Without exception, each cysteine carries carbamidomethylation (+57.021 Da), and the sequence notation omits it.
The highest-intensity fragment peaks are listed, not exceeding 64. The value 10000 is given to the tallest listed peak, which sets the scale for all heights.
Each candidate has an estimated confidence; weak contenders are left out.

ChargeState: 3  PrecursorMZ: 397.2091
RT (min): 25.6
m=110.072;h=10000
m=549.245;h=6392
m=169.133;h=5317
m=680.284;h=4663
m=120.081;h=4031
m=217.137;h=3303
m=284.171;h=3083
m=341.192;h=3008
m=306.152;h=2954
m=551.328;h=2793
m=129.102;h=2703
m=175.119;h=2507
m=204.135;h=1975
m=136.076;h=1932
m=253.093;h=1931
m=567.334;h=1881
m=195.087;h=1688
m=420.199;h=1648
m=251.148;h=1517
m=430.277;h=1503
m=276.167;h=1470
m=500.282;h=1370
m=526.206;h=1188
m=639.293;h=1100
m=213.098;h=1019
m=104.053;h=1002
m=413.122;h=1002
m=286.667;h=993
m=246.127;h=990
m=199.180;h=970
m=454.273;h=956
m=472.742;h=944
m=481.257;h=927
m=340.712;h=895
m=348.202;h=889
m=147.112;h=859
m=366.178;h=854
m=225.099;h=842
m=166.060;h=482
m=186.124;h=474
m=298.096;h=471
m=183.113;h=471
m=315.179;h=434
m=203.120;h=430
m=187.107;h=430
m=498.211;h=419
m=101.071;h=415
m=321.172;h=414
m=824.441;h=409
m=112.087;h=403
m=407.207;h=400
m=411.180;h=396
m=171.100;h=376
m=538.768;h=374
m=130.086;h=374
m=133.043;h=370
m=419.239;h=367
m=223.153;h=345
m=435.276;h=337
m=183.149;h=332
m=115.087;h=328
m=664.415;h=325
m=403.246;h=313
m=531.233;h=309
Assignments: 110.072 immonium H | 129.102 y1-H2O | 130.086 y1-NH3 | 133.043 immonium C(cam) | 147.112 y1 | 171.100 y3^2 | 186.124 y2-H2O | 187.107 y2-NH3 | 204.135 y2 | 276.167 y5^2 | 321.172 y8^3 | 341.192 y3 | 348.202 int PLH | 366.178 b3 | 411.180 int HCL | 413.122 int DHC | 454.273 y4 | 472.742 y8-NH3^2 | 481.257 y8^2 | 498.211 a4 | 526.206 b4 | 538.768 y9^2 | 551.328 y5 | 639.293 b5 | 664.415 y6 | 824.441 y7
ID: LDHCLPLHGK (almost certain, 99%)
Calculated mass: 1188.6074 Da
Mass error: -1.6 ppm
Protein match: Synaptotagmin-like protein 4 (SYTL4, Q96C24)
Protein positions: 474-483
Taxon: Homo sapiens

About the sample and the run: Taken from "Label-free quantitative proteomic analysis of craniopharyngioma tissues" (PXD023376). The sample analysed here came from Homo sapiens. The sample: material: tumor tissue; clinical group: adamantinomatous craniopharyngioma. Peptides were generated by digestion with trypsin. How were the spectra acquired? On Q Exactive Plus, using HCD.